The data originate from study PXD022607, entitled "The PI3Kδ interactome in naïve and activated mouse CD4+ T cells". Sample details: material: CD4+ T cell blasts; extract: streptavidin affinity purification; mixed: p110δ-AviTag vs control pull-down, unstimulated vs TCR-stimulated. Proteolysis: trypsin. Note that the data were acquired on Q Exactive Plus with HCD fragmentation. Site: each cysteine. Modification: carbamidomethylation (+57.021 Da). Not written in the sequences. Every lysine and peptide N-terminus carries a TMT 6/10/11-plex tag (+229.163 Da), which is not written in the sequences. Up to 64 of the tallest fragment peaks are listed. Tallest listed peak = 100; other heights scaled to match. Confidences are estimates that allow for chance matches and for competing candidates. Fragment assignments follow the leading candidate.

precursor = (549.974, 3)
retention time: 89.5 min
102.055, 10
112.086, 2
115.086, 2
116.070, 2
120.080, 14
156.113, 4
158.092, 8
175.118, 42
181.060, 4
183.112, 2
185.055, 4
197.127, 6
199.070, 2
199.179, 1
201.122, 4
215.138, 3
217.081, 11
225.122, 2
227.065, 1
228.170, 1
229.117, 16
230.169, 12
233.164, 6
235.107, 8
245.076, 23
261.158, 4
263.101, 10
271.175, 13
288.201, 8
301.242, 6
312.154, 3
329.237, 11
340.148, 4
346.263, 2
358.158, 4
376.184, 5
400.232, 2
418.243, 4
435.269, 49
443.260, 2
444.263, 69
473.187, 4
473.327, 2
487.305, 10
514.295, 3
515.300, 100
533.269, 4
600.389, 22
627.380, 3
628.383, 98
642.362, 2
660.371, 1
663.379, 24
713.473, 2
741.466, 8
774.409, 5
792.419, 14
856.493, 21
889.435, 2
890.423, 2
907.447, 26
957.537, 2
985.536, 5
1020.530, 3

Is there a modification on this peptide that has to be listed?
Negative.

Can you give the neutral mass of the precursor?
By the relation M = (m/z − 1.00728) × 3, M is 1646.900 Da.

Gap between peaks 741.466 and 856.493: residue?
gap=115.027; residue=aspartate (D); residue mass=115.027

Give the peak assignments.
{"102.055": "E immonium", "112.086": "R-17 immonium", "120.080": "F immonium", "158.092": "y1-17", "175.118": "y1", "201.122": "internal-ID-28", "217.081": "internal-DE-28", "227.065": "internal-DE-18", "229.117": "internal-ID", "230.169": "cleaved tag", "233.164": "internal-FL-28", "235.107": "internal-DF-28", "245.076": "internal-DE", "261.158": "internal-FL", "263.101": "internal-DF", "271.175": "y2-17", "288.201": "y2", "301.242": "a1", "329.237": "b1", "340.148": "internal-IDE-18", "358.158": "internal-IDE", "376.184": "internal-IDF", "418.243": "y3-17", "435.269": "y3", "444.263": "b2", "473.187": "internal-DEID", "487.305": "a3", "515.300": "b3", "533.269": "y4-17", "600.389": "a4", "628.383": "b4", "663.379": "y5", "713.473": "a5", "741.466": "b5", "774.409": "y6-18", "792.419": "y6", "856.493": "b6", "889.435": "y7-18", "890.423": "y7-17", "907.447": "y7", "957.537": "a7", "985.536": "b7", "1020.530": "y8"}

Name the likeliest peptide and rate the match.
VDALIDEIDFLR (99%)

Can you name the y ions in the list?
y1, y2, y3, y5, y6, y7 and y8.